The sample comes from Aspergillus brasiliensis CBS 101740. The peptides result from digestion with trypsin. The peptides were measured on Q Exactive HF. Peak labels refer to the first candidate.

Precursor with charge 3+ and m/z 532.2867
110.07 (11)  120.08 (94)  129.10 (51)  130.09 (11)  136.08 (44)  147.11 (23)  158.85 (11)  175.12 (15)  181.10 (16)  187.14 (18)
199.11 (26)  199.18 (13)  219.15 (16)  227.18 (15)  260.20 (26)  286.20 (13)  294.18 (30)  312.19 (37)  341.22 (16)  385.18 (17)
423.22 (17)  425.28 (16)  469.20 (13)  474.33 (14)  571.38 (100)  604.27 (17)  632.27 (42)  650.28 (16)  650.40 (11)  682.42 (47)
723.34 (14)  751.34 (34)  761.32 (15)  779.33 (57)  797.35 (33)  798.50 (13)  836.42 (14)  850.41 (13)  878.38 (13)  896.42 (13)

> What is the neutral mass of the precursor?
With 1.00728 as the proton mass, (m/z − 1.00728) × 3 = 1593.838 Da.

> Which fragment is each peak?
* 147.11 = y1
* 260.20 = y2
* 187.14 = y3++
* 474.33 = y4
* 571.38 = y5
* 286.20 = y5++
* 798.50 = y7
* 650.28 = b6
* 797.35 = b7
* 896.42 = b8
* 129.10 = y1-H2O
* 130.09 = y1-NH3
* 682.42 = y6-NH3
* 341.22 = y6-H2O++
* 469.20 = b5-H2O
* 632.27 = b6-H2O
* 779.33 = b7-H2O
* 181.10 = internal PT-H2O
* 199.11 = internal PT
* 199.18 = internal IL-CO
* 227.18 = internal IL
* 294.18 = internal PTI-H2O
* 312.19 = internal PTI
* 425.28 = internal PTIL
* 120.08 = immonium F
* 136.08 = immonium Y

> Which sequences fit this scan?
EGDKGYFVQPTILK
Posterior probability: 99%

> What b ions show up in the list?
b6, b7 and b8.

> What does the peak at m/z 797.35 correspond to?
m/z 797.35 corresponds to b7, i.e. the first 7 residues (EGDKGYF), charge 1+.